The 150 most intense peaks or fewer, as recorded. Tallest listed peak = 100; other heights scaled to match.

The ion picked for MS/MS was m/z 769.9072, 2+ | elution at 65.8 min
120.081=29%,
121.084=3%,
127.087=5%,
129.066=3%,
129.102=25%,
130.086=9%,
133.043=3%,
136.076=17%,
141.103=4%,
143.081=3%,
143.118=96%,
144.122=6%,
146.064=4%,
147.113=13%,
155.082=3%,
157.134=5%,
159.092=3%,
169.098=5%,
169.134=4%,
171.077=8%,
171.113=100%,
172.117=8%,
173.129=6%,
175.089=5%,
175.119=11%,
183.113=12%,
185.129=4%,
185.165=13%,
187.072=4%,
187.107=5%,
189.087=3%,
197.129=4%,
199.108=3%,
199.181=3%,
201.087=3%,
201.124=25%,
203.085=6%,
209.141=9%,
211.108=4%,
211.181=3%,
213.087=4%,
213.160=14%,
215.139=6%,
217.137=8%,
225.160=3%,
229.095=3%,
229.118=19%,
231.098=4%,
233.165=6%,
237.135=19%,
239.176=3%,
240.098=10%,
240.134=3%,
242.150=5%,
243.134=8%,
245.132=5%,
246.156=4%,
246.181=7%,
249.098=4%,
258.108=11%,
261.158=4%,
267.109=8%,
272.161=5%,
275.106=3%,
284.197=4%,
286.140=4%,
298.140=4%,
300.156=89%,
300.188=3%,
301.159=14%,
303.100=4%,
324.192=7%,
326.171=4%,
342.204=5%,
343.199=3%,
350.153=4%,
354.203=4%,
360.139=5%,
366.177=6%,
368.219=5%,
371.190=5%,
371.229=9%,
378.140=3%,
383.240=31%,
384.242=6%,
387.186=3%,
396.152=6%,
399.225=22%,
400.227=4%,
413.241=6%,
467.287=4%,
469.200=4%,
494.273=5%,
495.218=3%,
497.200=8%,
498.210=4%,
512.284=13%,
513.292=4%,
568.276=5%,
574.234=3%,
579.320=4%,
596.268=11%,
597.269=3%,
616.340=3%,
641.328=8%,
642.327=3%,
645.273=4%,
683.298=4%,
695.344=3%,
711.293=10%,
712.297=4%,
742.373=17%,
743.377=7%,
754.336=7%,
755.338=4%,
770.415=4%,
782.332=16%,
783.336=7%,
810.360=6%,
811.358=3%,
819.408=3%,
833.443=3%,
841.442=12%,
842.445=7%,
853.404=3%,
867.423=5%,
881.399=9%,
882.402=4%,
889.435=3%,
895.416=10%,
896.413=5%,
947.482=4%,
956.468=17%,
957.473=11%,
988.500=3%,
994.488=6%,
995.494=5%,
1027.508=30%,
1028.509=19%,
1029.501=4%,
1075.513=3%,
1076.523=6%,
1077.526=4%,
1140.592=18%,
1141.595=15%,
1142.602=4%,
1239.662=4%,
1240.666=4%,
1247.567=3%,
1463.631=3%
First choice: GLEVLADVTEEHVK
Match confidence: secure, 99%
Matched intensity: 66%
Backbone bonds with an ion: 12 of 13
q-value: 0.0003
Neutral mass: 1537.800 Da
Peak assignments: [(129.102, "y1-H2O"), (130.086, "y1-NH3"), (143.118, "a2"), (144.122, "a2 isotope"), (147.113, "y1"), (157.134, "internal-LA-CO"), (171.113, "b2"), (172.117, "b2 isotope"), (173.129, "internal-VT-CO"), (183.113, "internal-VT-H2O"), (185.129, "internal-LA"), (185.165, "internal-VL-CO"), (187.072, "internal-AD"), (201.124, "internal-VT"), (209.141, "internal-HV-CO"), (211.108, "internal-EV-H2O"), (213.087, "internal-TE-H2O"), (213.160, "internal-VL"), (215.139, "internal-LE-CO"), (229.118, "internal-EV"), (231.098, "internal-TE"), (237.135, "internal-HV"), (243.134, "internal-LE"), (246.181, "y2"), (249.098, "internal-EH-H2O"), (267.109, "internal-EH"), (272.161, "a3"), (284.197, "internal-VLA"), (286.140, "internal-ADV"), (300.156, "b3"), (301.159, "b3 isotope"), (324.192, "internal-LEV-H2O"), (342.204, "internal-LEV"), (360.139, "internal-TEE"), (366.177, "internal-EHV"), (371.229, "a4"), (378.140, "internal-EEH-H2O"), (383.240, "y3"), (384.242, "y3 isotope"), (387.186, "internal-ADVT"), (396.152, "internal-EEH"), (399.225, "b4"), (400.227, "b4 isotope"), (413.241, "internal-EVLA"), (494.273, "y4-H2O"), (495.218, "internal-EEHV"), (497.200, "internal-TEEH"), (512.284, "y4"), (513.292, "y4 isotope"), (641.328, "y5"), (642.327, "y5 isotope"), (742.373, "y6"), (743.377, "y6 isotope"), (841.442, "y7"), (842.445, "y7 isotope"), (956.468, "y8"), (957.473, "y8 isotope"), (1027.508, "y9"), (1028.509, "y9 isotope"), (1140.592, "y10"), (1141.595, "y10 isotope"), (1142.602, "y10 2nd isotope"), (1239.662, "y11"), (1240.666, "y11 isotope")]

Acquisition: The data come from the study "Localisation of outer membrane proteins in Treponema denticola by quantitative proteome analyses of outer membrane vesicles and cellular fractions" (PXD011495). The sample under study is from Treponema denticola ATCC 35405. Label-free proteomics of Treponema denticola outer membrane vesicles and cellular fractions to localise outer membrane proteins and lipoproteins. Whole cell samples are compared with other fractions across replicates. Sample details: strain: ATCC 35405. Enzyme used for proteolysis: trypsin. The spectra come from Q Exactive, and fragmentation was by HCD.